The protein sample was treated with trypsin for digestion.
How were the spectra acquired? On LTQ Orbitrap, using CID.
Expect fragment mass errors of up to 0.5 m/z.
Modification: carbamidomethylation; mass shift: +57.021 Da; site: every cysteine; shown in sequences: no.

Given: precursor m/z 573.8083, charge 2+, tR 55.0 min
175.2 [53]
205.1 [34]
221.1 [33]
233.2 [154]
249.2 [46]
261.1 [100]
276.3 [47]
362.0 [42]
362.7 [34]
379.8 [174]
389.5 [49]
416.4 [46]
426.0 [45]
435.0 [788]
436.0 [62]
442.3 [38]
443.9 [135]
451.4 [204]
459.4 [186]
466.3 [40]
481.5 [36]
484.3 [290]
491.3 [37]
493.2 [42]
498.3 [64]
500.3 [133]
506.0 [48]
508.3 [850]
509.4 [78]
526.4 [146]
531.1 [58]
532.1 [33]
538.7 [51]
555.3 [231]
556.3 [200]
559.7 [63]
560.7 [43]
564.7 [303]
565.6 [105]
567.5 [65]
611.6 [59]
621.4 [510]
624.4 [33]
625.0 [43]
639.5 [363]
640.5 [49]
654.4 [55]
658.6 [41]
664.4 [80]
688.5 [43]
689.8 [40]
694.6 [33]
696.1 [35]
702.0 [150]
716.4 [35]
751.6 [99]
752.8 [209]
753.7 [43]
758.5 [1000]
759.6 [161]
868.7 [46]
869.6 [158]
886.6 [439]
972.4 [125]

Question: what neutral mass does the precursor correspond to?
It comes to 1145.602 Da, via (m/z − 1.00728) × 2.

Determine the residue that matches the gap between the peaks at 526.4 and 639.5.
Observed 113.1, residue mass 113.1, matched to leucine or isoleucine (L/I).

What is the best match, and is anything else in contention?
1. FIQHLGFER (0.99)

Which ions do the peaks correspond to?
[(758.5, "y6"), (508.3, "y4"), (435.0, "y7-H2O^2"), (621.4, "y5"), (886.6, "y7"), (639.5, "b5"), (564.7, "precursor-H2O^2"), (451.4, "y3"), (379.8, "y6^2"), (759.6, "y6 13C"), (869.6, "y7-NH3"), (233.2, "a2"), (526.4, "b4"), (443.9, "y7^2"), (500.3, "y8^2"), (972.4, "b8"), (261.1, "b2"), (175.2, "y1"), (640.5, "b5 13C"), (491.3, "y4-NH3")]

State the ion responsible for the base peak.
Peak at m/z 758.5, assigned y6: the last 6 residues (HLGFER), charge 1+.

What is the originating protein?
Lytic murein transglycosylase (GFL91_32450, A0A4R0BLA5, Rhizobium leguminosarum), residues 234 to 242; number of other genes with the same peptide: 1.